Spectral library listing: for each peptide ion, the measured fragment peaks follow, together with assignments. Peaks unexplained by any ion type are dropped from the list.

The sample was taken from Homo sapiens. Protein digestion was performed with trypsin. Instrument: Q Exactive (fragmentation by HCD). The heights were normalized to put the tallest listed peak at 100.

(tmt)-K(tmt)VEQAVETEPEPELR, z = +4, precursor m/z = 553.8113
101.071	10	immonium Q
102.055	48	immonium E
112.087	7	immonium R-NH3
158.092	11	y1-NH3
175.118	52	y1
199.107	35	internal EP-CO
203.102	4	internal ET-CO
213.086	12	internal ET-H2O
227.102	37	internal EP
230.169	31	tag ion
231.097	5	internal ET
257.652	10	y4 2+
271.175	7	y2-NH3
288.202	44	y2
340.185	5	internal PEL
343.751	5	b2 2+
370.699	5	y6 2+
408.271	30	b3 2+
417.244	4	y3
472.301	71	b4 2+
497.270	9	y4-NH3
507.819	100	b5 2+
514.297	62	y4
557.353	40	b6 2+
621.874	30	b7 2+
625.327	4	y5-H2O
643.339	5	y5
663.392	20	b8-H2O 2+
672.398	6	b8 2+
740.391	41	y6
1014.631	4	b5
Confidence: high